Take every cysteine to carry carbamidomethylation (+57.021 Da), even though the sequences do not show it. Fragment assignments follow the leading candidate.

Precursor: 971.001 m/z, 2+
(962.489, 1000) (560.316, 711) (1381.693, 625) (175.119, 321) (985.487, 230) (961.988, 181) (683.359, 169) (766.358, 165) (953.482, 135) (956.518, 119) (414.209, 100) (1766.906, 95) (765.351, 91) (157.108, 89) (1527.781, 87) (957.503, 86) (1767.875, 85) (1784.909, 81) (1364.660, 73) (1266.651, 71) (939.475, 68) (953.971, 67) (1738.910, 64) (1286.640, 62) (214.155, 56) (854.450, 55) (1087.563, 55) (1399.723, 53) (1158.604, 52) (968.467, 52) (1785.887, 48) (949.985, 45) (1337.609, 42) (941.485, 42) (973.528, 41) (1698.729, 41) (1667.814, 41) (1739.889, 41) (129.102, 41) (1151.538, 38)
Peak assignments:
m/z 962.489: prec-NH3++
m/z 560.316: y_5
m/z 1381.693: b_12
m/z 175.119: y_1
m/z 985.487: b_8
m/z 961.988: prec-H2O++
m/z 956.518: y_9
m/z 414.209: b_3
m/z 1766.906: b_16
m/z 157.108: y_1-H2O
m/z 1527.781: y_14
m/z 1767.875: y_16-NH3
m/z 1784.909: y_16
m/z 1364.660: b_12-NH3
m/z 1266.651: b_11
m/z 939.475: y_9-NH3
m/z 1286.640: y_12
m/z 854.450: b_7
m/z 1087.563: y_10
m/z 1399.723: y_13
m/z 1158.604: y_11
m/z 968.467: b_8-NH3
m/z 1667.814: b_15
Proposed peptides:
- RQEQIQAMPLADSQAVR - 99%
Molecular formula: C80H137N27O27S
Theoretical neutral mass: 1939.9898 Da
Share of listed intensity explained: 78%
Backbone bonds with an ion: 11 of 16
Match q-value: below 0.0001
Protein match: Plectin (PLEC, Q15149)
Protein positions: 1366-1382
Order not shown by the fragments: Q2-E3, P9-A11, S13-A15

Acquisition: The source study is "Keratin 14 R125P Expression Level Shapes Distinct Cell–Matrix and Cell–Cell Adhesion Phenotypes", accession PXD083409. Organism: Homo sapiens. Sample conditions: material: integrin adhesion complexes from keratinocytes; time: 72 h culture; extract: DTBP-crosslinked integrin adhesion complex isolation, in-gel trypsin digestion. Protease for the digest: trypsin. Data acquired on Q Exactive HF.